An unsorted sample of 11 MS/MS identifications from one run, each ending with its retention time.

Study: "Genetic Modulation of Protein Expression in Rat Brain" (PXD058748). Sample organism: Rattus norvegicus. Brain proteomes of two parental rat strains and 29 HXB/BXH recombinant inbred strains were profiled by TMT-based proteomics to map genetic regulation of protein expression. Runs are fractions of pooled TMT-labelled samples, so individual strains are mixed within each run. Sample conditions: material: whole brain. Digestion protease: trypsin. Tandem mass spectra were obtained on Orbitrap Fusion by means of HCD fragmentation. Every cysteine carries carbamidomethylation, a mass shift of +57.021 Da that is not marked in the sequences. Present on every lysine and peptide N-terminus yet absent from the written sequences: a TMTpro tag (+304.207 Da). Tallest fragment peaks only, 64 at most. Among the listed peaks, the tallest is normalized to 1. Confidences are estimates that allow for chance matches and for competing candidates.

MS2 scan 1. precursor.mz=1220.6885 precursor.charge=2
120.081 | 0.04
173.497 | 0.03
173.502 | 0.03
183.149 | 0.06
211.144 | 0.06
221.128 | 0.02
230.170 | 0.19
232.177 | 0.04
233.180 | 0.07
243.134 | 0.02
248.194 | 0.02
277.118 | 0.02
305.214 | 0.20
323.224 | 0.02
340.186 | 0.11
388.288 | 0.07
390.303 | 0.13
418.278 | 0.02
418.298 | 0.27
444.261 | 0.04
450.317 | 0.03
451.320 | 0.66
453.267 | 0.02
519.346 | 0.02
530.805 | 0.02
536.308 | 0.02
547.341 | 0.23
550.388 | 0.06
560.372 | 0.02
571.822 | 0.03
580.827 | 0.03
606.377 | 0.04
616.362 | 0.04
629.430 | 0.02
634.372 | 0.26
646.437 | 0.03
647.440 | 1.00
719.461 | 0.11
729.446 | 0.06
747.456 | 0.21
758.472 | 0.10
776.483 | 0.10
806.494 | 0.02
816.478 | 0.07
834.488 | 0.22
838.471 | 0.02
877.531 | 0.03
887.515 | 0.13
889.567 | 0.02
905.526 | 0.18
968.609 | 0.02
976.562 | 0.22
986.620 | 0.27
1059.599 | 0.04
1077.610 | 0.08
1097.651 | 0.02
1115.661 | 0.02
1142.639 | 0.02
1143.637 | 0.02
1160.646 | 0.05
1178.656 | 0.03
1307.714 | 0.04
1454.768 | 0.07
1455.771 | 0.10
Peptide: LESLSAATTFEPLEPVK
Estimated probability: 0.99
Fragment assignments: 120.081 is immonium F, 183.149 is int. PL-CO, 211.144 is int. PL, 243.134 is int. LE, 277.118 is int. FE, 305.214 is intact tag, 340.186 is int. EPL, 390.303 is a1, 418.298 is b1, 451.320 is y1, 519.346 is a2, 536.308 is int. PLEPV, 547.341 is b2, 550.388 is y2, 606.377 is a3, 616.362 is b3-H2O, 629.430 is y3-H2O, 634.372 is b3, 647.440 is y3, 719.461 is a4, 729.446 is b4-H2O, 747.456 is b4, 758.472 is y4-H2O, 776.483 is y4, 806.494 is a5, 816.478 is b5-H2O, 834.488 is b5, 838.471 is y13-H2O++, 877.531 is a6, 887.515 is b6-H2O, 889.567 is y5, 905.526 is b6, 968.609 is y6-H2O, 976.562 is b7, 986.620 is y6, 1059.599 is b8-H2O, 1077.610 is b8, 1097.651 is y7-H2O, 1115.661 is y7, 1160.646 is b9-H2O, 1178.656 is b9, 1307.714 is b10-H2O, 1454.768 is b11, 1455.771 is b11 13C
RT: 93.7 min

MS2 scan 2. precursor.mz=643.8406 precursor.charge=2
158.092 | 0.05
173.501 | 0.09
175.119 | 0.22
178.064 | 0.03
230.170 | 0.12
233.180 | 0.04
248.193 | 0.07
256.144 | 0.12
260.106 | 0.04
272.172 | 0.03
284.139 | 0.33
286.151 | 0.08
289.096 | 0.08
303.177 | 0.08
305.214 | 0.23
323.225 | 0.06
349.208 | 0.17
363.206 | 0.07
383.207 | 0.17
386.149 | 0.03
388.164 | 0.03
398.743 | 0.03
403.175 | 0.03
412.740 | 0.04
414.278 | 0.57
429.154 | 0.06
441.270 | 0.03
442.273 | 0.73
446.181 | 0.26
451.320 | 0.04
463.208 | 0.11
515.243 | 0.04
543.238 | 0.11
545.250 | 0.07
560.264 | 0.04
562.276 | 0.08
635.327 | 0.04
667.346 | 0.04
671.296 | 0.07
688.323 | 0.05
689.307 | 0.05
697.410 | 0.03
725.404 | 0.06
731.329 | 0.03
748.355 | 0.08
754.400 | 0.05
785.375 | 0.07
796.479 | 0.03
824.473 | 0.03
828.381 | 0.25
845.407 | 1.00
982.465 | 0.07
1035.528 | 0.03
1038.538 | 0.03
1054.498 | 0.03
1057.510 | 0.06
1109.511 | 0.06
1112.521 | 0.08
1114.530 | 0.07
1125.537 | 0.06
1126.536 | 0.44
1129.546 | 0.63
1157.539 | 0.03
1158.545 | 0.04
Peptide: HPWVCQR
Estimated probability: 0.99
Fragment assignments: 158.092 is y1-NH3, 175.119 is y1, 256.144 is int. PW-CO, 260.106 is int. VC, 284.139 is int. PW, 286.151 is y2-NH3, 289.096 is int. CQ, 303.177 is y2, 305.214 is intact tag, 383.207 is int. PWV, 388.164 is int. VCQ, 412.740 is b4++, 414.278 is a1, 442.273 is b1, 446.181 is y3-NH3, 463.208 is y3, 543.238 is int. PWVC, 545.250 is y4-NH3, 562.276 is y4, 635.327 is precursor-NH3++, 671.296 is int. PWVCQ, 697.410 is a3, 725.404 is b3, 731.329 is y5-NH3, 748.355 is y5, 796.479 is a4, 824.473 is b4, 828.381 is y6-NH3, 845.407 is y6
RT: 21.9 min

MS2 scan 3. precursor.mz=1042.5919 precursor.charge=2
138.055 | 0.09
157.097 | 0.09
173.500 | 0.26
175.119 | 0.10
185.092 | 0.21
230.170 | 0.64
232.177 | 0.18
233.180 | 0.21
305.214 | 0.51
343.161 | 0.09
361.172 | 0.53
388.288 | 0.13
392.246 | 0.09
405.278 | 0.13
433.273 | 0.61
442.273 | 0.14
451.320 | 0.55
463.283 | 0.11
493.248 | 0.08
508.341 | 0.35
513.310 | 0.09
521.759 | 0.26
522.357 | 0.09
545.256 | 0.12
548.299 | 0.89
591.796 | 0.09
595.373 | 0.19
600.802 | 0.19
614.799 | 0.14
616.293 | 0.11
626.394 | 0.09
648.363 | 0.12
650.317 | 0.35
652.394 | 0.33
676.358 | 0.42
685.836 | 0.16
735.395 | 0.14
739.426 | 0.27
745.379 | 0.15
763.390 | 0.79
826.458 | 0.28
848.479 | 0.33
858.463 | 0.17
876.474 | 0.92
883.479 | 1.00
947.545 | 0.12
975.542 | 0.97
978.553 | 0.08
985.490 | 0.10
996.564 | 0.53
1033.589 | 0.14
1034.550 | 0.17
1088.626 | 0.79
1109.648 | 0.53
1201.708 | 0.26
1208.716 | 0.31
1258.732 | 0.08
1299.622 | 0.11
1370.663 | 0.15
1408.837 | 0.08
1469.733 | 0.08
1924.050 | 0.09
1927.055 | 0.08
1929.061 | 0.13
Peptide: QDQSIVLLGSSGSGK
Estimated probability: 0.99
Fragment assignments: 305.214 is intact tag, 405.278 is a1, 433.273 is b1, 451.320 is y1, 508.341 is y2, 548.299 is b2, 595.373 is y3, 648.363 is a3, 652.394 is y4, 676.358 is b3, 735.395 is a4, 739.426 is y5, 745.379 is b4-H2O, 763.390 is b4, 826.458 is y6, 848.479 is a5, 858.463 is b5-H2O, 876.474 is b5, 883.479 is y7, 947.545 is a6, 975.542 is b6, 978.553 is y8-H2O, 996.564 is y8, 1033.589 is precursor-H2O++, 1088.626 is b7, 1109.648 is y9, 1201.708 is b8, 1208.716 is y10, 1258.732 is b9, 1408.837 is y12
RT: 61.8 min

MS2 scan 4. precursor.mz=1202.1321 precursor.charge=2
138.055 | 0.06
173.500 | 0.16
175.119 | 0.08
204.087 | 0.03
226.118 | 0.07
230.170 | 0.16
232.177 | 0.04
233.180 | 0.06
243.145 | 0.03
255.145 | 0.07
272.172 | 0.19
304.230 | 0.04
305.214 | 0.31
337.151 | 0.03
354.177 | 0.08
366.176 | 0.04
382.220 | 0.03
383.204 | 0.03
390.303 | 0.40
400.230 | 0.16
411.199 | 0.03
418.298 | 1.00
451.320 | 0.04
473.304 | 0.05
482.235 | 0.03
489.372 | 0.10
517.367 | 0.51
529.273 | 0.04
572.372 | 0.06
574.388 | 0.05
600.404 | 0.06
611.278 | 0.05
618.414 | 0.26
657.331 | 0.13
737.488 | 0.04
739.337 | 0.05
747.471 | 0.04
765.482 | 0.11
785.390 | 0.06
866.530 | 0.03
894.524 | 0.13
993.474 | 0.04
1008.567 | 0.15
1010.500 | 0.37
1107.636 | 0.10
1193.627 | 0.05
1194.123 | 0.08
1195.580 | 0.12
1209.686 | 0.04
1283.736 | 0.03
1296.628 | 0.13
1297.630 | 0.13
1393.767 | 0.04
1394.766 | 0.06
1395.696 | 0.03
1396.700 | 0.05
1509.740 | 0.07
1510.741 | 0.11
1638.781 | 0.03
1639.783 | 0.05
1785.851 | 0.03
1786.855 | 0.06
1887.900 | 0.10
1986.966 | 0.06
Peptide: LVTFENVTGQPQQGAEQPR
Estimated probability: 0.99
Fragment assignments: 175.119 is y1, 226.118 is int. QP, 255.145 is y2-NH3, 272.172 is y2, 305.214 is intact tag, 354.177 is int. QPQ, 382.220 is y3-H2O, 383.204 is y3-NH3, 390.303 is a1, 400.230 is y3, 411.199 is int. GQPQ, 418.298 is b1, 482.235 is int. QPQQ, 489.372 is a2, 517.367 is b2, 529.273 is y4, 600.404 is b3-H2O, 611.278 is int. PQQGAE, 618.414 is b3, 657.331 is y6, 737.488 is a4, 747.471 is b4-H2O, 765.482 is b4, 785.390 is y7, 866.530 is a5, 894.524 is b5, 1008.567 is b6, 1010.500 is y9, 1107.636 is b7, 1193.627 is precursor-NH3++, 1194.123 is precursor-NH3++ 13C, 1195.580 is y11, 1296.628 is y12, 1297.630 is y12 13C, 1393.767 is b10, 1394.766 is b10 13C, 1395.696 is y13, 1396.700 is y13 13C, 1509.740 is y14, 1510.741 is y14 13C, 1638.781 is y15, 1639.783 is y15 13C, 1785.851 is y16
RT: 68.1 min

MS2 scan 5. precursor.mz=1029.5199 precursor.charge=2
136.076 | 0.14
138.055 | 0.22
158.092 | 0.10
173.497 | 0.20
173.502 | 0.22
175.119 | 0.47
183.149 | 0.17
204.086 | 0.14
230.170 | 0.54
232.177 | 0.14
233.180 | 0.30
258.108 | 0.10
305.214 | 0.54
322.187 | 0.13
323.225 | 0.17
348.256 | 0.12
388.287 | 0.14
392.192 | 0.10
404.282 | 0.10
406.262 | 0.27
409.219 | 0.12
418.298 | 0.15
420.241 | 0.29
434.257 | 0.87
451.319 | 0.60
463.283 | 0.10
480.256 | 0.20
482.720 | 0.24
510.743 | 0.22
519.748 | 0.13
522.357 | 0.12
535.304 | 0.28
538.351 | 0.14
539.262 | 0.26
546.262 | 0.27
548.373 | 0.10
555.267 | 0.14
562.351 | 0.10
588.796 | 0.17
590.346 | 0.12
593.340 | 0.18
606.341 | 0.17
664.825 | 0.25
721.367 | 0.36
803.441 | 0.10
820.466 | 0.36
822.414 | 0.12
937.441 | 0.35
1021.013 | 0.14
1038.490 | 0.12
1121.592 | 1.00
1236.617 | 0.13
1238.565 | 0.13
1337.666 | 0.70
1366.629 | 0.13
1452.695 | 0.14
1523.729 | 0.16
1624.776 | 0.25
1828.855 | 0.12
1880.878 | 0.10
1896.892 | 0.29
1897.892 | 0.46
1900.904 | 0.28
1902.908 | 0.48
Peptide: ETADTDTAEQVIASFR
Estimated probability: 0.99
Fragment assignments: 158.092 is y1-NH3, 175.119 is y1, 258.108 is int. EQ, 305.214 is intact tag, 322.187 is y2, 392.192 is y3-NH3, 406.262 is a1, 409.219 is y3, 434.257 is b1, 480.256 is y4, 535.304 is b2, 593.340 is y5, 606.341 is b3, 721.367 is b4, 803.441 is y7-NH3, 820.466 is y7, 822.414 is b5, 937.441 is b6, 1021.013 is precursor-NH3++, 1038.490 is b7, 1121.592 is y10, 1236.617 is y11, 1238.565 is b9, 1337.666 is y12, 1366.629 is b10, 1452.695 is y13, 1523.729 is y14, 1624.776 is y15
RT: 87.2 min

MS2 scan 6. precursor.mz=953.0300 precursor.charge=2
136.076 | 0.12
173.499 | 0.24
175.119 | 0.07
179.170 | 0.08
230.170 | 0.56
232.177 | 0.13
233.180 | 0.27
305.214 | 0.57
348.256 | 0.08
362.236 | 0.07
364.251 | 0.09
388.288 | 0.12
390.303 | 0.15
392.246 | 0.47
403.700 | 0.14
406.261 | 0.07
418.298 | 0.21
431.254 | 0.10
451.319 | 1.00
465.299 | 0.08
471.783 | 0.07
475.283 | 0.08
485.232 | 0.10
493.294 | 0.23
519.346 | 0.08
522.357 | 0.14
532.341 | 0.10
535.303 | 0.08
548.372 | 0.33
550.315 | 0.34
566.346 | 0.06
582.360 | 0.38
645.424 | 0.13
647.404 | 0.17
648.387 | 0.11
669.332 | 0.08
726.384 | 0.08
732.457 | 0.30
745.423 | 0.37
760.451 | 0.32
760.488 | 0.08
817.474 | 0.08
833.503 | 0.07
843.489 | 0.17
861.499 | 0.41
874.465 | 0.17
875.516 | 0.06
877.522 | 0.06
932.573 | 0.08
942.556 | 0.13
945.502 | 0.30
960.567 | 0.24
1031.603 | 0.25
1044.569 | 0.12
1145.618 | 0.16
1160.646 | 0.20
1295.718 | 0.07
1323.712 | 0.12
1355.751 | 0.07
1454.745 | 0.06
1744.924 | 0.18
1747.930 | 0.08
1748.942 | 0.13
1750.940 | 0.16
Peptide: STGPITVAEYMK
Estimated probability: 0.90
Fragment assignments: 136.076 is immonium Y, 305.214 is intact tag, 364.251 is a1, 392.246 is b1, 451.319 is y1, 465.299 is a2, 475.283 is b2-H2O, 493.294 is b2, 550.315 is b3, 582.360 is y2, 732.457 is a5, 745.423 is y3, 760.451 is b5, 833.503 is a6, 843.489 is b6-H2O, 861.499 is b6, 874.465 is y4, 932.573 is a7, 942.556 is b7-H2O, 945.502 is y5, 960.567 is b7, 1031.603 is b8, 1044.569 is y6, 1145.618 is y7, 1160.646 is b9, 1295.718 is a10, 1323.712 is b10, 1355.751 is y9, 1454.745 is b11
RT: 75.7 min

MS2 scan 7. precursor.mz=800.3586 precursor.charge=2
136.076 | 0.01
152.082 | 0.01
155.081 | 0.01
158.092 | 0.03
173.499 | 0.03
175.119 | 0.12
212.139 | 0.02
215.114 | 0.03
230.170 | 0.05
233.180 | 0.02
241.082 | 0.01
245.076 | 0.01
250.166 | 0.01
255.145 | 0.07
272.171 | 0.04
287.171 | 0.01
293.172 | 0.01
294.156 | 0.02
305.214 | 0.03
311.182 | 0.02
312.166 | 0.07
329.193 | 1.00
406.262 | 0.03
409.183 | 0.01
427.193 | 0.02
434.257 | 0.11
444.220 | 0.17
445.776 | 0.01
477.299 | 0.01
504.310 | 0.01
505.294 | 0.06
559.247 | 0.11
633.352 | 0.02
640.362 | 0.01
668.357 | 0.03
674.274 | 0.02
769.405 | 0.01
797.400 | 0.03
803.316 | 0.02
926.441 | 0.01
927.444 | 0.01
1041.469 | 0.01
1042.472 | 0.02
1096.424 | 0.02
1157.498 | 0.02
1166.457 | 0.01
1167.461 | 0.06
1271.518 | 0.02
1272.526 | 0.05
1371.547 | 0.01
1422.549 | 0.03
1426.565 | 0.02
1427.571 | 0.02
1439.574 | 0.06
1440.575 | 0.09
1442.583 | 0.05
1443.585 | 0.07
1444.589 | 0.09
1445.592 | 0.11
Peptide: EAYEEDDDGPR
Estimated probability: 0.99
Fragment assignments: 136.076 is immonium Y, 155.081 is int. GP, 158.092 is y1-NH3, 175.119 is y1, 245.076 is int. ED, 255.145 is y2-NH3, 272.171 is y2, 305.214 is intact tag, 311.182 is y3-H2O, 312.166 is y3-NH3, 329.193 is y3, 406.262 is a1, 427.193 is y4-NH3, 434.257 is b1, 444.220 is y4, 477.299 is a2, 505.294 is b2, 559.247 is y5, 640.362 is a3, 668.357 is b3, 674.274 is y6, 769.405 is a4, 797.400 is b4, 803.316 is y7, 926.441 is b5, 1041.469 is b6, 1166.457 is y10, 1271.518 is b8
RT: 18.4 min

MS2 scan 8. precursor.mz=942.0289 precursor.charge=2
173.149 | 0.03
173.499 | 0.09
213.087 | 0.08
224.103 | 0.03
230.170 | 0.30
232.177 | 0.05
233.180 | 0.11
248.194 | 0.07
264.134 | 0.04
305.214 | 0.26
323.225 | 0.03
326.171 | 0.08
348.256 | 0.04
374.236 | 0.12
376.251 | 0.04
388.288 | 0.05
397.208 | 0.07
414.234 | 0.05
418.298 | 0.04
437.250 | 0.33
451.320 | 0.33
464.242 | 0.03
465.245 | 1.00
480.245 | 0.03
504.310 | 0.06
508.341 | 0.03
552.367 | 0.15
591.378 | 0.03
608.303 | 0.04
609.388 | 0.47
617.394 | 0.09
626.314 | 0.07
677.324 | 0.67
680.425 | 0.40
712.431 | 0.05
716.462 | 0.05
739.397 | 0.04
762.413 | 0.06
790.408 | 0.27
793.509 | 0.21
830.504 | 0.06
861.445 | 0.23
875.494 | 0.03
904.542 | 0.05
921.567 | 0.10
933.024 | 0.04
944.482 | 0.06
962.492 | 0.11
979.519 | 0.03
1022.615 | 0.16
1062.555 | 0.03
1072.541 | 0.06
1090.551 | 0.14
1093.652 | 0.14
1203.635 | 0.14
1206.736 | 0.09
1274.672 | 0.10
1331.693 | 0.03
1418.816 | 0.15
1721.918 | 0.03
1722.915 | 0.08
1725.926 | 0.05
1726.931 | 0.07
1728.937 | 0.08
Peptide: CPDIATQLAGTK
Estimated probability: 0.99
Fragment assignments: 213.087 is int. PD, 305.214 is intact tag, 326.171 is int. PDI, 397.208 is int. PDIA, 414.234 is int. IATQ, 437.250 is a1, 451.320 is y1, 465.245 is b1, 552.367 is y2, 591.378 is y3-H2O, 609.388 is y3, 626.314 is int. PDIATQ, 677.324 is b3, 680.425 is y4, 762.413 is a4, 790.408 is b4, 793.509 is y5, 861.445 is b5, 904.542 is y6-NH3, 921.567 is y6, 933.024 is precursor-H2O++, 944.482 is b6-H2O, 962.492 is b6, 1022.615 is y7, 1062.555 is a7, 1072.541 is b7-H2O, 1090.551 is b7, 1093.652 is y8, 1203.635 is b8, 1206.736 is y9, 1274.672 is b9, 1331.693 is b10, 1418.816 is y11
RT: 60.0 min

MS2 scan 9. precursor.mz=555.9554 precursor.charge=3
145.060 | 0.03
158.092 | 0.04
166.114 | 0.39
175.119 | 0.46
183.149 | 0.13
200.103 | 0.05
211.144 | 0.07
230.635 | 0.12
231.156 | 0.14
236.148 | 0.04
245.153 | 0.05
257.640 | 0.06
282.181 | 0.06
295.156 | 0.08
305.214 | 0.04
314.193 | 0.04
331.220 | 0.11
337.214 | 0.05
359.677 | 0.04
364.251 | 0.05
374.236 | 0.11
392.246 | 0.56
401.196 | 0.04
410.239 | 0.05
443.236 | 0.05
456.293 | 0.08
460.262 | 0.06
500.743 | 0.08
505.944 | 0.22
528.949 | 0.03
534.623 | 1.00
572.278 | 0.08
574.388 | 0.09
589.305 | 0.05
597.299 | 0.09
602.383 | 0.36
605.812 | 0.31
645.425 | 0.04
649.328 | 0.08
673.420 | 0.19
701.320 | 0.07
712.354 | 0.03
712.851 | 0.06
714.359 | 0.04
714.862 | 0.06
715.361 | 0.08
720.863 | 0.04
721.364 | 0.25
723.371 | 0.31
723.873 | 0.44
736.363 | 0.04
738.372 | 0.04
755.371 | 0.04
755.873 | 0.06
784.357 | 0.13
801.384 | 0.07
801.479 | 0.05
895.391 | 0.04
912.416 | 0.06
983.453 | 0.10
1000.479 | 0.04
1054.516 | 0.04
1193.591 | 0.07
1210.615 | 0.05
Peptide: SPLAQM(+15.99)EEERR
Estimated probability: 0.99
Fragment assignments: 158.092 is y1-NH3, 166.114 is y2++, 175.119 is y1, 230.635 is y3++, 282.181 is int. PLA, 295.156 is y4++, 305.214 is intact tag, 314.193 is y2-NH3, 331.220 is y2, 359.677 is y5++, 364.251 is a1, 392.246 is b1, 410.239 is int. PLAQ, 443.236 is y3-NH3, 460.262 is y3, 534.623 is precursor-CH4SO+++, 572.278 is y4-NH3, 574.388 is a3, 589.305 is y4, 602.383 is b3, 645.425 is a4, 673.420 is b4, 701.320 is y5-NH3, 801.384 is y6-CH4SO, 801.479 is b5, 1000.479 is y8-CH4SO, 1210.615 is y10-CH4SO
RT: 20.7 min

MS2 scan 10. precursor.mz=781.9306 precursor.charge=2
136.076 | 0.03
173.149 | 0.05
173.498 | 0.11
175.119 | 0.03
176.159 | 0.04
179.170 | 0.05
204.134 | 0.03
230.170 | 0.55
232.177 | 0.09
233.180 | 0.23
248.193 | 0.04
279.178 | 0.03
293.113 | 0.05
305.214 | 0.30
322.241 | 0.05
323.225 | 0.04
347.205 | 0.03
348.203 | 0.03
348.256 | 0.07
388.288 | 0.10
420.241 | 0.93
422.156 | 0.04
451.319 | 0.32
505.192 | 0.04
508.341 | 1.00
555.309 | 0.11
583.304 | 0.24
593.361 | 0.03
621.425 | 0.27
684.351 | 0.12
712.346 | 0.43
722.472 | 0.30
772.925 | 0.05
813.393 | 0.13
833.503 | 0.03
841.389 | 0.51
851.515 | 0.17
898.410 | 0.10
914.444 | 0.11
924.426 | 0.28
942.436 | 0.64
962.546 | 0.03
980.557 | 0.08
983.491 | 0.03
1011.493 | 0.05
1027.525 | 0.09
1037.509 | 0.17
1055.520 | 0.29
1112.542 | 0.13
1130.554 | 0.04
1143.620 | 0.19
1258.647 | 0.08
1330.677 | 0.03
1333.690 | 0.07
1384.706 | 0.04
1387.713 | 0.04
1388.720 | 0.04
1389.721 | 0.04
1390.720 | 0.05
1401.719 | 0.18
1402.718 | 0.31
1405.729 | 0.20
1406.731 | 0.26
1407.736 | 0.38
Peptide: DYEETIGK
Estimated probability: 0.99
Fragment assignments: 136.076 is immonium Y, 293.113 is int. YE, 305.214 is intact tag, 420.241 is b1, 422.156 is int. YEE, 451.319 is y1, 508.341 is y2, 555.309 is a2, 583.304 is b2, 621.425 is y3, 684.351 is a3, 712.346 is b3, 722.472 is y4, 772.925 is precursor-H2O++, 813.393 is a4, 833.503 is y5-H2O, 841.389 is b4, 851.515 is y5, 914.444 is a5, 924.426 is b5-H2O, 942.436 is b5, 962.546 is y6-H2O, 980.557 is y6, 1027.525 is a6, 1037.509 is b6-H2O, 1055.520 is b6, 1112.542 is b7, 1143.620 is y7
RT: 40.4 min

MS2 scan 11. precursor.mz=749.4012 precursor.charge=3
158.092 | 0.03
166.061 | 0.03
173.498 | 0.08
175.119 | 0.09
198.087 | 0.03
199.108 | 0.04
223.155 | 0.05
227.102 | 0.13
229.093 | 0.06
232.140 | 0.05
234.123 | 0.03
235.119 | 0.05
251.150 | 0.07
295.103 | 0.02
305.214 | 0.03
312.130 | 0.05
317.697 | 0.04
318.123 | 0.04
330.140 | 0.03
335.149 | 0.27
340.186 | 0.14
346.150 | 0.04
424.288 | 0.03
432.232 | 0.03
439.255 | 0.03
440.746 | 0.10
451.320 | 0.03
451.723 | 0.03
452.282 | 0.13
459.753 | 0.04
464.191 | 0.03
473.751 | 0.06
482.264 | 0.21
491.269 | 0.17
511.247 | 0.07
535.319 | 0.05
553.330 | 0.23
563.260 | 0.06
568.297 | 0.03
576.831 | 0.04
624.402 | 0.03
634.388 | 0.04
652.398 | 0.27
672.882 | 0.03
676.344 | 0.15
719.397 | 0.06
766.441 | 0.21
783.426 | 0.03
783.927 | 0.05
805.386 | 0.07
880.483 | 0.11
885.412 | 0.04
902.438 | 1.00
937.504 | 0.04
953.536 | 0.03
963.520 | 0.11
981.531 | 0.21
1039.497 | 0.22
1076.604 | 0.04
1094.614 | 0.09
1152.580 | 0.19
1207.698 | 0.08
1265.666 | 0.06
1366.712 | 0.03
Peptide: FTVNNTILHPEIVECR
Estimated probability: 0.99
Fragment assignments: 158.092 is y1-NH3, 175.119 is y1, 199.108 is int. PE-CO, 223.155 is int. LH-CO, 227.102 is int. PE, 229.093 is int. NN, 235.119 is int. HP, 251.150 is int. LH, 305.214 is intact tag, 312.130 is int. NNT-H2O, 318.123 is y2-NH3, 330.140 is int. NNT, 335.149 is y2, 340.186 is int. PEI, 424.288 is a1, 439.255 is int. PEIV, 451.723 is y7++, 452.282 is b1, 464.191 is y3, 511.247 is y8-H2O++, 535.319 is b2-H2O, 553.330 is b2, 563.260 is y4, 568.297 is int. PEIVE, 624.402 is a3, 634.388 is b3-H2O, 652.398 is b3, 672.882 is b9++, 676.344 is y5, 766.441 is b4, 805.386 is y6, 880.483 is b5, 885.412 is y7-NH3, 902.438 is y7, 953.536 is a6, 963.520 is b6-H2O, 981.531 is b6, 1039.497 is y8, 1076.604 is b7-H2O, 1094.614 is b7, 1152.580 is y9, 1207.698 is b8, 1265.666 is y10, 1366.712 is y11
RT: 80.0 min